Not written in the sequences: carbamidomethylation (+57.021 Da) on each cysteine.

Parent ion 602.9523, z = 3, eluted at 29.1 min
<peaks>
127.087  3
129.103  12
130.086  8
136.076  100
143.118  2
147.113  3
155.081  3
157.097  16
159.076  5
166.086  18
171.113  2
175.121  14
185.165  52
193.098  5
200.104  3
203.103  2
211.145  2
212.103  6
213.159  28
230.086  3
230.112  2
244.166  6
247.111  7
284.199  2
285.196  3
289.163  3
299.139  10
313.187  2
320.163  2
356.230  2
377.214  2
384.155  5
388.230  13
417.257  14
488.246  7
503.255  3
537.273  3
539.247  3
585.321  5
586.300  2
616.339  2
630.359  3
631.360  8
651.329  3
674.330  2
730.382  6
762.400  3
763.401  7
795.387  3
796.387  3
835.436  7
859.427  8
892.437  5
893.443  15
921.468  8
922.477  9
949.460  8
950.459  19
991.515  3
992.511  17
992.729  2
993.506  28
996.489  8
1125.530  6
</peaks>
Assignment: VGYYAQEHENLDVNR, very high, 99%
Precursor error: +1.0 ppm; Intensity explained: 35%; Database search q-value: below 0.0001
Peak annotations:
<peaks>
127.087  3 unassigned
129.103  12 a2
130.086  8 unassigned
136.076  100 imm(Y)
143.118  2 unassigned
147.113  3 unassigned
155.081  3 unassigned
157.097  16 b2
159.076  5 unassigned
166.086  18 unassigned
171.113  2 unassigned
175.121  14 y1
185.165  52 unassigned
193.098  5 unassigned
200.104  3 unassigned
203.103  2 unassigned
211.145  2 unassigned
212.103  6 unassigned
213.159  28 unassigned
230.086  3 unassigned
230.112  2 unassigned
244.166  6 unassigned
247.111  7 unassigned
284.199  2 unassigned
285.196  3 unassigned
289.163  3 y2
299.139  10 unassigned
313.187  2 unassigned
320.163  2 b3
356.230  2 unassigned
377.214  2 unassigned
384.155  5 int(GYY)
388.230  13 y3
417.257  14 unassigned
488.246  7 unassigned
503.255  3 y4
537.273  3 unassigned
539.247  3 unassigned
585.321  5 unassigned
586.300  2 unassigned
616.339  2 y5
630.359  3 unassigned
631.360  8 unassigned
651.329  3 unassigned
674.330  2 unassigned
730.382  6 y6
762.400  3 unassigned
763.401  7 unassigned
795.387  3 unassigned
796.387  3 unassigned
835.436  7 unassigned
859.427  8 y7
892.437  5 unassigned
893.443  15 unassigned
921.468  8 unassigned
922.477  9 unassigned
949.460  8 unassigned
950.459  19 unassigned
991.515  3 unassigned
992.511  17 unassigned
992.729  2 unassigned
993.506  28 unassigned
996.489  8 y8
1125.530  6 y9
</peaks>

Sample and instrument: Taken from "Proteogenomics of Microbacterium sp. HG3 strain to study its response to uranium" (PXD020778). Sampled organism(s): Microbacterium sp. Digestion: trypsin. The measurements were made on Q Exactive HF.